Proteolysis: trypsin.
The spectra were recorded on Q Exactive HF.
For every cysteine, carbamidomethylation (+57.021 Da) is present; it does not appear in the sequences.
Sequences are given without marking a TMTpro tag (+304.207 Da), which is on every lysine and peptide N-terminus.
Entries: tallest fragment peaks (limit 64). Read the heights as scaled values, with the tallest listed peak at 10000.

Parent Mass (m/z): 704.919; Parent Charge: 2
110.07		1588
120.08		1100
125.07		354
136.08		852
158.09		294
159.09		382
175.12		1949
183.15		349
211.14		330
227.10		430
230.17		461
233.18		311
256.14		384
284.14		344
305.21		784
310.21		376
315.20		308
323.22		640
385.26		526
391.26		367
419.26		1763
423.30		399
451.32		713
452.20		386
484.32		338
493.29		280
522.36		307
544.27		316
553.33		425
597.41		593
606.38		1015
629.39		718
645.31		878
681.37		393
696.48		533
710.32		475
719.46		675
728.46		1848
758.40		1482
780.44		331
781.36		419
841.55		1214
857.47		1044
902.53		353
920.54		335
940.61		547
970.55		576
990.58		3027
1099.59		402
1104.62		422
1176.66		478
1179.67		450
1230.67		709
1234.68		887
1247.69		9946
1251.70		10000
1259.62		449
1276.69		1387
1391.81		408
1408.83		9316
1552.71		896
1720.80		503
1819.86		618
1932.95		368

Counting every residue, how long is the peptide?
It contains 9 residues.

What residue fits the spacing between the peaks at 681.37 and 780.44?
The peaks are 99.07 apart, matching valine (V) with residue mass 99.07.

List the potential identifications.
- NPLVLVYMR (prob. 99%)

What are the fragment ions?
ion	m/z
y1	175.12
y5	681.37
y6	780.44
y8	990.58
b1	419.26
b3	629.39
b4	728.46
b5	841.55
b6	940.61
y1-NH3	158.09
y3-NH3	452.20
a1	391.26
precursor	1408.83
immonium Y	136.08
tag ion	305.21

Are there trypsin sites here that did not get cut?
No, none.

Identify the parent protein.
ubiquitinyl hydrolase 1 (Otud6b, A0A1W2Q6D9), residues 292 to 300.

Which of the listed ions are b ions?
b1, b3, b4, b5 and b6.